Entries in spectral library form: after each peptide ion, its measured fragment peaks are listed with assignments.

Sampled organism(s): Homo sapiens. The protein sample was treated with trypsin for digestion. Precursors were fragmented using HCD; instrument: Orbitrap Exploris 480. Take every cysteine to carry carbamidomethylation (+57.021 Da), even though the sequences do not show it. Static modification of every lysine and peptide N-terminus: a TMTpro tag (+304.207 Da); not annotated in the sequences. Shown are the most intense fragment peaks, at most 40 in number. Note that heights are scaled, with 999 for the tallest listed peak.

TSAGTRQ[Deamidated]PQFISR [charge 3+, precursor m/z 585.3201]
798.91 -- 999
747.41 -- 646 [y6]
797.41 -- 518
175.12 -- 371 [y1]
616.83 -- 280 [b9++]
796.91 -- 235
690.36 -- 205 [b10++]
790.41 -- 185
876.46 -- 166 [y7]
120.08 -- 151 [imm(F)]
1173.60 -- 146 [y10-NH3]
676.37 -- 138
789.91 -- 132
812.91 -- 126
1331.67 -- 124 [y12-NH3]
245.12 -- 105 [y2-NH3]
504.27 -- 95 [b7++]
158.09 -- 95 [y1-NH3]
621.35 -- 94 [b4]
522.30 -- 87 [y4]
262.15 -- 84 [y2]
439.75 -- 83 [b6++]
564.33 -- 82 [b3]
788.40 -- 82
762.90 -- 76
230.17 -- 74
579.32 -- 73 [precursor-H2O+++]
115.09 -- 72
159.08 -- 72 [int SA]
490.28 -- 71
777.91 -- 71
858.45 -- 69 [y7-H2O]
1244.64 -- 68 [y11-NH3]
1015.53 -- 65 [y8-NH3]
493.29 -- 63 [b2]
112.09 -- 62 [imm(R-NH3)]
812.41 -- 60
990.52 -- 58 [b7-NH3]
226.12 -- 56 [int PQ]
861.47 -- 53 [b6-NH3]
Estimated confidence: secure, 99%